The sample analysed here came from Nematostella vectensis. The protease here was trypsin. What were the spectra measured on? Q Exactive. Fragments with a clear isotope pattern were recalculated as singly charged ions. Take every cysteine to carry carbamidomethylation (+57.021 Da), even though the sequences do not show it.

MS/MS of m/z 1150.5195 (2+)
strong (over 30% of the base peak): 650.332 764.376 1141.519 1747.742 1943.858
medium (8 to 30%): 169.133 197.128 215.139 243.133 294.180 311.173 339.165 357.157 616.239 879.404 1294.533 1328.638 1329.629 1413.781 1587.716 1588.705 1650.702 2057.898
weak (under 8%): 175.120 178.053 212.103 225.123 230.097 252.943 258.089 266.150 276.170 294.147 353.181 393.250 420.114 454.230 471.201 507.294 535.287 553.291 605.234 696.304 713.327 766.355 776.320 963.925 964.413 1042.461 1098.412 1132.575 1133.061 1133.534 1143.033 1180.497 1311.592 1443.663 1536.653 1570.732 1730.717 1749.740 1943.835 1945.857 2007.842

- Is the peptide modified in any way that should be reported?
  The answer is no.

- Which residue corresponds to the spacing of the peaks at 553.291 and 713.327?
  The gap equals 160.036 and corresponds to cysteine (C) with carbamidomethylation, which has a residue mass of 160.031.

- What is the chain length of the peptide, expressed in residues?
  Its length is 20 residues.

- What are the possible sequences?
  ELNPVCGSDGKTYDNPCVFK (secure)

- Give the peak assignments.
  169.133	PV-CO internal
197.128	PV internal
212.103	NP internal
215.139	a2
225.123	b2-H2O
230.097	PC-CO internal
243.133	b2
258.089	PC internal
276.170	y2-H2O
294.180	y2
311.173	NPV internal
339.165	b3-H2O
357.157	PVC internal
393.250	y3
420.114	CGSD internal
454.230	b4
471.201	NPVC internal
535.287	b5-H2O
553.291	b5
616.239	PVCGSD internal
650.332	y5
696.304	b6-NH3
713.327	b6
764.376	y6
879.404	y7
963.925	y17-NH3(2+)
1042.461	y8
1141.519	p-H2O(2+)
1311.592	y11-NH3
1328.638	y11
1443.663	y12
1536.653	b14
1587.716	y14
1650.702	b15
1730.717	b16-NH3
1747.742	b16
1943.858	y17
2057.898	y18